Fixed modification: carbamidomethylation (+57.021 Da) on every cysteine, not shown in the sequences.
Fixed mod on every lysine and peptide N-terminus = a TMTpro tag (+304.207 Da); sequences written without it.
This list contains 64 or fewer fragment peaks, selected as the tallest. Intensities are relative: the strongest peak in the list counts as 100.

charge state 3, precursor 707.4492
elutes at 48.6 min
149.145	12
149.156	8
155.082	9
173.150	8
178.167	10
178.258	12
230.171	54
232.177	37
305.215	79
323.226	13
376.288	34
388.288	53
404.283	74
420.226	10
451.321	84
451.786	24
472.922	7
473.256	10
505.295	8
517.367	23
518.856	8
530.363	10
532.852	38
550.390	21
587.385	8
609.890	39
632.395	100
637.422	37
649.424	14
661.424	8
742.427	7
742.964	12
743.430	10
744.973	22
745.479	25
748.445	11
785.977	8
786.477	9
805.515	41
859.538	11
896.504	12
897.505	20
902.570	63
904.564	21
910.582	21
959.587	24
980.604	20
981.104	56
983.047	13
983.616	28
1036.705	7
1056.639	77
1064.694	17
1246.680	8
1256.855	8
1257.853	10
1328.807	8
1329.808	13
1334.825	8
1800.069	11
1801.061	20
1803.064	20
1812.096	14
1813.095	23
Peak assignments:
- 451.32: y1 +K
- 550.39: y2 +V
- 637.42: y3 +S
- 805.52: y5 +PA
- 902.57: y6 +P
- 451.79: y6++
- 959.59: y7 +G
- 1056.64: y8 +P
- 744.97: y9++ +K
- 404.28: b1 +V
- 517.37: b2 +L
- 632.40: b3 +D
- 1064.69: b4 +K
- 532.85: b4++
- 609.89: b6++ +PG
- 785.98: b10++
- 376.29: a1
- 1036.71: a4
- 155.08: PG internal
- 420.23: PGPPA internal
- 530.36: KP internal
- 587.39: KPG internal
- 661.42: LDK internal
- 305.22: whole tag
- 745.48: y9++ isotope
- 786.48: b10++ isotope
Likeliest peptide: VLDKPGPPASVK (prob. 99%)
Modifications: only the fixed ones
Elemental formula: C79[13C]21H169N17[15N]6O25
Precursor mass error: +3.3 ppm
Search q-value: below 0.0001
Taxon: Mus musculus
Order not fixed by the main ion series: P8-A9

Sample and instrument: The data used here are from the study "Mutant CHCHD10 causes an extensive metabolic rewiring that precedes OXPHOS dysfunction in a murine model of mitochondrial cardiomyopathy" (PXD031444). Sample source (organism): Mus musculus. Sample details: material: heart. enzyme=trypsin. Instrument: Orbitrap Fusion Lumos (fragmentation by HCD).